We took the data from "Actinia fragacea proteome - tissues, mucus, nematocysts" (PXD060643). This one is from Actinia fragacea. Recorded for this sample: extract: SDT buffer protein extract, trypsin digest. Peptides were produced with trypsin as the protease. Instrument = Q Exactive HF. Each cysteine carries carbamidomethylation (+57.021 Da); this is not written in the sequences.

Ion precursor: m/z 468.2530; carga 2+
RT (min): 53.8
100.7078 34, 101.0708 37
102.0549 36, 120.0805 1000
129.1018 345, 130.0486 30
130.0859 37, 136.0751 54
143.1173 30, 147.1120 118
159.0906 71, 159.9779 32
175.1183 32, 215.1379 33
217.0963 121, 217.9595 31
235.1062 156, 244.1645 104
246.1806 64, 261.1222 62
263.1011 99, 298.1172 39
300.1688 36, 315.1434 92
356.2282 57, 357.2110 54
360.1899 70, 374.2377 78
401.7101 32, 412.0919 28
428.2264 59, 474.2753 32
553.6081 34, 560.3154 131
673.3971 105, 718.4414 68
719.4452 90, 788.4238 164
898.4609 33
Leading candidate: FDLWQVK
Match probability: 99%
PTMs: none
Precursor mass error: +0.2 ppm
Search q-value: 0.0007
Observed mass: 934.491 Da
Termini: one end was not made by the enzyme
Stretches of unproven order: none
Explained peaks: 101.07 [Imm-Q] | 120.08 [Imm-F] | 129.10 [y1-H2O] | 130.09 [y1-NH3] | 147.11 [y1] | 159.09 [Imm-W] | 235.11 [a2] | 246.18 [y2] | 263.10 [b2] | 300.17 [internal LW] | 315.14 [internal WQ] | 356.23 [y3-H2O] | 357.21 [y3-NH3] | 374.24 [y3] | 428.23 [internal LWQ] | 560.32 [y4] | 673.40 [y5] | 788.42 [y6]